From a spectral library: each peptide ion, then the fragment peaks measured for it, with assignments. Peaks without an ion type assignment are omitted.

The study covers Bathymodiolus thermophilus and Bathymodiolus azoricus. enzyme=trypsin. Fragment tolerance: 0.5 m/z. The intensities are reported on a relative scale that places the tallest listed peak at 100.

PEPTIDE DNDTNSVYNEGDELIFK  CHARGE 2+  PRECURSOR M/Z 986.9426
294.3 7 y2
729.4 11 b7-NH3
746.3 12 b7
815.2 14 y14 2+
891.4 7 b8-H2O
950.6 20 y8
1064.6 31 y9
1065.6 21 y9 isotope
1227.6 100 y10
1228.6 71 y10 isotope
1326.7 19 y11
1327.8 16 y11 isotope
1413.8 15 y12
1510.8 9 y13-NH3
1661.8 9 b15-H2O
1679.7 10 b15
Confidence: 0.99

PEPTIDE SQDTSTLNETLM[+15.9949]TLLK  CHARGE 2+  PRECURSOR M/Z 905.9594
432.2 14 b4
474.3 23 y4
621.5 23 y5
715.4 20 b7-H2O
733.4 19 b7
734.5 36 y6
735.4 13 y6 isotope
829.4 17 b8-H2O
835.6 73 y7
836.5 29 y7 isotope
897.1 34 prec-H2O 2+
964.5 47 y8
965.6 17 y8 isotope
976.4 22 b9
1059.5 14 b10-H2O
1077.6 13 b10
1078.5 100 y9
1079.6 62 y9 isotope
1191.6 41 y10
1192.7 30 y10 isotope
1292.7 42 y11
1293.9 28 y11 isotope
1337.7 19 b12
1379.8 28 y12
1380.7 24 y12 isotope
1480.8 12 y13
1595.9 12 y14
Confidence: 0.99

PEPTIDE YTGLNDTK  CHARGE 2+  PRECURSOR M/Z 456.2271
237.1 38 a2
248.3 20 y2
265.2 44 b2
375.0 8 y7 2+
447.3 92 prec-H2O 2+
477.4 10 y4
590.4 5 y5
646.4 6 b6-H2O
647.4 100 y6
648.4 54 y6 isotope
664.4 13 b6
Confidence: 0.95

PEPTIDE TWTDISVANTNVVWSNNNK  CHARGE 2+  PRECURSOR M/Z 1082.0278
489.3 7 y4
576.4 35 y5
617.4 6 b5
686.5 12 b6-H2O
704.4 10 b6
745.5 8 y6-NH3
762.4 93 y6
763.5 25 y6 isotope
785.5 16 b7-H2O
803.5 7 b7
856.5 10 b8-H2O
861.5 67 y7
874.5 7 b8
1074.6 11 y9
1175.6 20 y10
1176.6 16 y10 isotope
1289.7 64 y11
1290.9 11 y11 isotope
1302.8 25 b12
1303.7 22 b12 isotope
1360.8 100 y12
1361.7 38 y12 isotope
1383.7 33 b13-H2O
1384.9 18 b13-H2O isotope
1401.8 16 b13
1459.8 12 y13
1461.0 8 y13 isotope
1546.9 36 y14
1547.9 21 y14 isotope
1587.9 36 b14
1588.8 9 b14 isotope
1876.0 6 y17
Confidence: 0.99

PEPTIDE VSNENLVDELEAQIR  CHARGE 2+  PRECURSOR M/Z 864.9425
416.5 22 y3
487.4 29 y4
616.3 34 y5
640.2 41 b6-NH3
641.2 11 b6-NH3 isotope
657.3 23 b6
729.4 19 y6
739.5 15 b7-NH3
856.1 26 prec-H2O 2+
973.5 100 y8
974.5 54 y8 isotope
1054.6 12 y9-H2O
1072.6 82 y9
1073.7 57 y9 isotope
1113.5 28 b10
1114.5 15 b10 isotope
1185.7 11 y10
1242.7 19 b11
Confidence: 0.99